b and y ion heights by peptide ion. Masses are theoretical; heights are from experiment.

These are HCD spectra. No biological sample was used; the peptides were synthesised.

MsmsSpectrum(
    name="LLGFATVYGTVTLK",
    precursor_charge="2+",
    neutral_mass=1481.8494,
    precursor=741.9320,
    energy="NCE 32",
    peaks={781.445: (999, "y7"), 1256.688: (699, "y12"), 227.175: (649, "b2"), 981.562: (649, "y9"), 1052.599: (649, "y10"), 284.197: (599, "b3"), 618.382: (470, "y6"), 880.514: (410, "y8"), 361.245: (300, "y3"), 147.113: (210, "y1"), 460.313: (140, "y4"), 260.197: (110, "y2"), 1199.667: (110, "y11"), 561.361: (100, "y5"), 431.265: (70, "b4"), 1369.773: (30, "y13"), 702.419: (20, "b7"), 502.302: (10, "b5")}
)

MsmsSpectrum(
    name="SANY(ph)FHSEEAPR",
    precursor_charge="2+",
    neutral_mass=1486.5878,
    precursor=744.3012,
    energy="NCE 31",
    peaks={825.385: (999, "y7"), 688.326: (959, "y6"), 665.267: (739, "y10++"), 972.453: (699, "y8"), 516.149: (539, "b4"), 343.209: (370, "y3"), 272.172: (340, "y2"), 608.245: (310, "y9++"), 800.276: (270, "b6"), 472.251: (230, "y4"), 601.294: (210, "y5"), 700.785: (200, "y11++"), 1216.431: (180, "b10"), 273.119: (160, "b3"), 1145.394: (150, "b9"), 1215.483: (130, "y9"), 413.196: (110, "y7++"), 159.076: (100, "b2"), 175.119: (100, "y1"), 887.308: (100, "b7"), 663.217: (90, "b5"), 1329.526: (80, "y10"), 486.730: (70, "y8++"), 1016.351: (70, "b8"), 657.245: (50, "b11++")}
)

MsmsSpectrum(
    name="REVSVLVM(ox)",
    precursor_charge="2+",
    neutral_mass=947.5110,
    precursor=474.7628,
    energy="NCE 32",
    peaks={166.053: (999, "y1"), 684.404: (679, "b6"), 571.320: (390, "b5"), 265.122: (310, "y2"), 783.472: (280, "b7"), 472.251: (60, "b4"), 286.151: (10, "b2"), 378.206: (10, "y3"), 385.219: (10, "b3")}
)

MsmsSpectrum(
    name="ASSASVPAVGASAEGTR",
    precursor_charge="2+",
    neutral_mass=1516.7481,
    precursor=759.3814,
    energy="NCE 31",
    peaks={1015.517: (999, "y11"), 748.358: (120, "y8"), 508.262: (60, "y11++"), 333.188: (40, "y3"), 847.427: (40, "y9"), 1114.585: (40, "y12"), 1201.617: (40, "y13"), 246.108: (30, "b3"), 918.464: (30, "y10"), 159.076: (20, "b2"), 404.178: (20, "b5"), 503.246: (20, "b6"), 620.300: (20, "y6"), 691.337: (20, "y7"), 317.146: (10, "b4")}
)

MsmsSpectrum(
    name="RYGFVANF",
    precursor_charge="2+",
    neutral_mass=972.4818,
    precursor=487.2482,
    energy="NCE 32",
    peaks={623.330: (999, "b5"), 524.262: (729, "b4"), 694.367: (609, "b6"), 808.410: (450, "b7"), 166.086: (370, "y1"), 280.129: (140, "y2"), 377.193: (50, "b3"), 320.172: (10, "b2")}
)

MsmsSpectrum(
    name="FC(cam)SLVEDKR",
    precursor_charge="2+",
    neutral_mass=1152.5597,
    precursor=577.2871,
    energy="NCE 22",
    peaks={846.468: (999, "y7"), 303.214: (819, "y2"), 308.106: (519, "b2"), 851.360: (460, "b7"), 503.753: (360, "y8++"), 646.352: (360, "y5"), 547.283: (330, "y4"), 759.436: (210, "y6"), 423.738: (140, "y7++"), 395.138: (130, "b3"), 607.291: (100, "b5"), 175.119: (80, "y1"), 508.222: (80, "b4"), 418.241: (60, "y3"), 736.333: (50, "b6"), 979.455: (40, "b8"), 1006.499: (40, "y8")}
)

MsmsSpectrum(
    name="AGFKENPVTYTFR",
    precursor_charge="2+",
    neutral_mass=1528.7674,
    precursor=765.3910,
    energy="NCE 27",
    peaks={883.467: (999, "y7"), 1126.553: (649, "y9"), 997.510: (599, "y8"), 627.828: (410, "y10++"), 647.315: (400, "b6"), 533.272: (320, "b5"), 701.362: (200, "y11++"), 687.346: (180, "y5"), 404.229: (140, "b4"), 586.298: (120, "y4"), 729.872: (110, "y12++"), 423.235: (100, "y3"), 175.119: (70, "y1"), 786.414: (70, "y6"), 276.134: (60, "b3"), 843.436: (60, "b8"), 1254.648: (60, "y10"), 322.187: (50, "y2"), 744.367: (40, "b7"), 944.484: (30, "b9"), 1107.547: (30, "b10"), 129.066: (10, "b2"), 442.237: (10, "y7++"), 1355.663: (10, "b12")}
)

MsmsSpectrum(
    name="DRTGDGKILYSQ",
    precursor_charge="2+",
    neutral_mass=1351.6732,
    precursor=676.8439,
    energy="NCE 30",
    peaks={234.108: (999, "y2"), 545.231: (859, "b5"), 147.076: (719, "y1"), 956.516: (599, "b9"), 560.293: (410, "b10++"), 397.172: (390, "y3"), 619.330: (360, "y11++"), 603.809: (350, "b11++"), 1119.579: (330, "b10"), 730.348: (300, "b7"), 843.432: (300, "b8"), 478.762: (250, "b9++"), 808.456: (240, "y7"), 422.220: (220, "b8++"), 510.256: (130, "y4"), 602.253: (120, "b6"), 1206.611: (100, "b11"), 272.135: (90, "b2"), 430.204: (90, "b4"), 365.678: (60, "b7++"), 623.340: (50, "y5"), 373.183: (30, "b3"), 1081.552: (30, "y10")}
)

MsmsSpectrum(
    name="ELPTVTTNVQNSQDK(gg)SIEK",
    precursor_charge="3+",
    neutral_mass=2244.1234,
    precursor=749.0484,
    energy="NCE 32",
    peaks={1162.570: (999, "y9"), 1048.527: (659, "y8"), 1290.628: (559, "y10"), 833.436: (470, "y6"), 476.271: (440, "y4"), 718.409: (410, "y5"), 961.495: (330, "y7"), 243.134: (320, "b2"), 276.155: (320, "y2"), 147.113: (310, "y1"), 1002.006: (280, "y17++"), 853.421: (230, "y14++"), 695.352: (190, "y11++"), 1389.697: (160, "y11"), 389.239: (150, "y3"), 902.955: (140, "y15++"), 953.479: (140, "y16++"), 1503.740: (140, "y12"), 802.897: (130, "y13++"), 524.767: (120, "y8++"), 752.374: (110, "y12++"), 1604.787: (90, "y13"), 645.818: (70, "y10++"), 417.222: (60, "y6++")}
)